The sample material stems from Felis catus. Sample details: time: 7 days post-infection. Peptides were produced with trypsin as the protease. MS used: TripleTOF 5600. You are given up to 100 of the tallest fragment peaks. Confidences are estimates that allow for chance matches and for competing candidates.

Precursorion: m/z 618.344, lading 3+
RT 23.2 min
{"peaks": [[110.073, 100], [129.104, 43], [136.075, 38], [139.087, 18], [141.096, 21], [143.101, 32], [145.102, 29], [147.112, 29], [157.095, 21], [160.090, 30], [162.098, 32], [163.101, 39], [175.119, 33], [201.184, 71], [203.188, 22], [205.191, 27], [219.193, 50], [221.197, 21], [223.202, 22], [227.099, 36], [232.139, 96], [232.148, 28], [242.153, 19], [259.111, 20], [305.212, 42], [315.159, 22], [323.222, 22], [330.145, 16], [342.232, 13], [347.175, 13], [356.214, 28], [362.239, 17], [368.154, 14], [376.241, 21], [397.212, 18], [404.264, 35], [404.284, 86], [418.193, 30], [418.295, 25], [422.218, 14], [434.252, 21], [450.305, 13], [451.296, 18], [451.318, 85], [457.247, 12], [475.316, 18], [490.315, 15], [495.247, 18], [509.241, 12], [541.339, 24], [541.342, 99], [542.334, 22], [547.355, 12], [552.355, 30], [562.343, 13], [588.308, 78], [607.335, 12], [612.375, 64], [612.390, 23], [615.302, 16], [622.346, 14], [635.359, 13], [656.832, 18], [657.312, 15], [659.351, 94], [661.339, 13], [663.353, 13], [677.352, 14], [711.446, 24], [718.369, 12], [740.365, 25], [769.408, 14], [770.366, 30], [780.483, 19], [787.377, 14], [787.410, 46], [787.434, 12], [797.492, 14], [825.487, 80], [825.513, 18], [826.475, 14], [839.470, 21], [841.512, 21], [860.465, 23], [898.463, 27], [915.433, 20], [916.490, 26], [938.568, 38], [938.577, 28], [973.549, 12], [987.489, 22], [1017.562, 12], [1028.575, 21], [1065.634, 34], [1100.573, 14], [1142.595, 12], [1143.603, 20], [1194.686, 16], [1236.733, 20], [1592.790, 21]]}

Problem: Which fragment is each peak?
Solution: 175.119 -> y1 | 232.139 -> y2 | 588.308 -> y6 | 659.351 -> y7 | 787.410 -> y8 | 1142.595 -> y11 | 404.284 -> b1 | 541.339 -> b2 | 612.375 -> b3 | 711.446 -> b4 | 825.487 -> b5 | 938.577 -> b6 | 1194.686 -> b8 | 330.145 -> y3-NH3 | 769.408 -> y8-H2O | 770.366 -> y8-NH3 | 797.492 -> a5 | 110.073 -> Imm-H | 305.212 -> cleaved tag

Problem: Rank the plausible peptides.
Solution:
  (itraq8)-VHAVNLQQAGLADGR, very high

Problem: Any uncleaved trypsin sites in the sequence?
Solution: Count: 0.

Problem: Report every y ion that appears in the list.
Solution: y1, y2, y6, y7, y8 and y11.

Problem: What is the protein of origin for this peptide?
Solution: Thrombospondin 3 (THBS3, A0ABI7WZL3), residues 107 to 121.

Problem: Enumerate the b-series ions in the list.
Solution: b1, b2, b3, b4, b5, b6 and b8.